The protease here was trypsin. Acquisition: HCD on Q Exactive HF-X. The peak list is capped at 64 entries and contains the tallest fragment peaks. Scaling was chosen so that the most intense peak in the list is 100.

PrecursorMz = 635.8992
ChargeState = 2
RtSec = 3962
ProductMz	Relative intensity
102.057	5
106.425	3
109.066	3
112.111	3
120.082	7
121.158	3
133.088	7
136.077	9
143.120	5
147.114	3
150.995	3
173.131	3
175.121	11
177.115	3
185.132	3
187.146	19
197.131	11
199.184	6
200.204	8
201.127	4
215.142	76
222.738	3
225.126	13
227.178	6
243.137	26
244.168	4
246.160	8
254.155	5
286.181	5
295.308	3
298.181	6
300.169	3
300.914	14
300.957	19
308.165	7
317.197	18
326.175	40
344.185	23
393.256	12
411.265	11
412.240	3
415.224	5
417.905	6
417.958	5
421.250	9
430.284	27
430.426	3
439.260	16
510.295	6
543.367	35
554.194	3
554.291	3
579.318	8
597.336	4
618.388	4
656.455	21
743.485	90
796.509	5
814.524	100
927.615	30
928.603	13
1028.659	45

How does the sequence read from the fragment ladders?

Precursor at m/z 635.8992 and 2+, hence neutral mass 1269.784 Da.

y series, read from the C-terminus, starting from water plus a proton (19.018):
y1 175.121: +156.103 = R
y2 246.160: +71.039 = A
y3 317.197: +71.037 = A
y4 430.284: +113.087 = L/I
y5 543.367: +113.083 = L/I
y6 656.455: +113.088 = L/I
y7 743.485: +87.030 = S
y8 814.524: +71.039 = A
y9 927.615: +113.091 = L/I
y10 1028.659: +101.044 = T
The whole peptide (MH+) lies 242.13 above the last y ion, matching a gap consistent with E + L/I, or K + N

Reading the b ions from the N-terminus, with a proton (1.007) as the start:
b2 243.137: +242.130 = a gap consistent with E + L/I, or K + N
b3 344.185: +101.048 = T

The steps fix [242.130 Da]TLASLLLAAR, where a mass stands for residues that they leave open. I and L are not distinguished.

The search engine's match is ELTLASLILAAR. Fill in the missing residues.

Gap 242.130 -> EL (242.127)
Total: 1269.766 Da calculated, 1269.784 Da from the precursor.

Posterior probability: 0.99
Identified fragments:
- 102.057: a1
- 173.131: internal SL-CO
- 175.121: y1
- 185.132: internal LA
- 199.184: internal LI-CO
- 201.127: internal SL
- 215.142: a2
- 225.126: b2-H2O
- 227.178: internal LI
- 243.137: b2
- 246.160: y2
- 286.181: internal TLA
- 300.169: y3-NH3
- 317.197: y3
- 326.175: b3-H2O
- 344.185: b3
- 430.284: y4
- 439.260: b4-H2O
- 510.295: b5-H2O
- 543.367: y5
- 597.336: b6-H2O
- 656.455: y6
- 743.485: y7
- 796.509: y8-H2O
- 814.524: y8
- 927.615: y9
- 1028.659: y10